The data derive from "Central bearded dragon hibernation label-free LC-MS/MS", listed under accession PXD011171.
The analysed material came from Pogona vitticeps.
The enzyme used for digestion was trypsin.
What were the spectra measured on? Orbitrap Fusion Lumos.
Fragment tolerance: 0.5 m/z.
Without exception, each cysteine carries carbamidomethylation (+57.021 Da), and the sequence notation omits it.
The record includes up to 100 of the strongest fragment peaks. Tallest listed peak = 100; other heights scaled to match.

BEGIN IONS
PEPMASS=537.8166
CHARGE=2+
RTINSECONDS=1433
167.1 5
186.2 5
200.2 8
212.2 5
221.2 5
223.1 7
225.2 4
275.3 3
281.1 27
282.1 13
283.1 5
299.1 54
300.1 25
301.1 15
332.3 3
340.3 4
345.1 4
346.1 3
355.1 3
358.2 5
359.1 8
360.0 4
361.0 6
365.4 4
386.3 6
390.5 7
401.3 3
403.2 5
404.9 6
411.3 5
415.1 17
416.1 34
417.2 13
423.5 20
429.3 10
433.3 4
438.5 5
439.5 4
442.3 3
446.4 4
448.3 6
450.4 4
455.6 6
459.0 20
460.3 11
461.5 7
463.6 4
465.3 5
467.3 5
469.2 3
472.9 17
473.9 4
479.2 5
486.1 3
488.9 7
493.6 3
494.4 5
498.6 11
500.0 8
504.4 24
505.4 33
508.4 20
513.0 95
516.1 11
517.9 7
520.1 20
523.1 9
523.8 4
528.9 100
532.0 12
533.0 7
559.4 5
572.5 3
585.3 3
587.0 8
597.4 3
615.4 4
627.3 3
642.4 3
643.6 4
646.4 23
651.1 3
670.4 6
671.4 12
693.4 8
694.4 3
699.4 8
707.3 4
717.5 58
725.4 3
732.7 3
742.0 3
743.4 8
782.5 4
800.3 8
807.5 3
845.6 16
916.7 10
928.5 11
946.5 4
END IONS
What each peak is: 212.2 = b3-H2O | 275.3 = y2 | 332.3 = y3 | 340.3 = b4-H2O | 358.2 = b4 | 403.2 = y4 | 411.3 = b5-H2O | 423.5 = y9 2+ | 429.3 = b5 | 442.3 = y5-H2O | 459.0 = y10 2+ | 460.3 = y5 | 528.9 = prec-H2O 2+ | 559.4 = y6 | 597.4 = b7-H2O | 615.4 = b7 | 646.4 = y7 | 699.4 = y8-H2O | 717.5 = y8 | 725.4 = b9-H2O | 743.4 = b9 | 782.5 = b10-H2O | 845.6 = y9 | 916.7 = y10 | 928.5 = b11
Match: GTAKASVGAGKK - 99%
Modifications: none
Matched intensity: 32%
Cleavages seen: 10 of 11
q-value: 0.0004
Observed mass: 1073.619 Da
Order taken from the database: G1-T2